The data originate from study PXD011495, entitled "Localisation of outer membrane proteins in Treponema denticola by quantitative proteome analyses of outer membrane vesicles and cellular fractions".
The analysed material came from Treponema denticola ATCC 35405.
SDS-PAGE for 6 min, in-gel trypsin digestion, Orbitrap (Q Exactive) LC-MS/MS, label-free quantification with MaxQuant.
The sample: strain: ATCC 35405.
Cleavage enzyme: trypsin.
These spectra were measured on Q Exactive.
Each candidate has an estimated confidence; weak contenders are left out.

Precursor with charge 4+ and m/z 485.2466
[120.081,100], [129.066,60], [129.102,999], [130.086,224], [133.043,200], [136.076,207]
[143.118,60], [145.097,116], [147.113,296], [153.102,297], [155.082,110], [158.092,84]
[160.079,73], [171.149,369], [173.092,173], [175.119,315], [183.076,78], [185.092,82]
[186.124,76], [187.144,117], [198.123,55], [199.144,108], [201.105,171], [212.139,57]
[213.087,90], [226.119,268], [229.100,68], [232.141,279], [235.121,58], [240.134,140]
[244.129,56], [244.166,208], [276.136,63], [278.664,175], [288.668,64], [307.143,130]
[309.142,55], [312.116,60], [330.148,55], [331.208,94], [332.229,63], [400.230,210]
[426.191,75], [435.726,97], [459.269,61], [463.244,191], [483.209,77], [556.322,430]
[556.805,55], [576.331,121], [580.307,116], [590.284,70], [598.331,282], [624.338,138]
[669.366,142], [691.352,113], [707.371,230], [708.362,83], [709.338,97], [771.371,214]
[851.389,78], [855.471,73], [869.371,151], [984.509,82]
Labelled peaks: 158.09 -> y1-NH3, 175.12 -> y1, 201.11 -> a2, 229.10 -> b2, 330.15 -> b3, 400.23 -> y3, 556.81 -> y9^2+, 598.33 -> y5, 669.37 -> y11^2+, 855.47 -> y7, 984.51 -> y8
Peptide call: PMTAAEPQKEEKPTPQR
Match probability: 90%
Explained intensity: 16% | Cleavages seen: 9 of 16 | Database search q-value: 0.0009 | Source protein: Protein-glutamate methylesterase/protein-glutamine glutaminase (cheB, P62646) | Taxon: Treponema denticola | Residues whose order the peaks leave open: P1-M2, A4-E6, P7-Q8, E11-K12, P13-T14, P15-Q16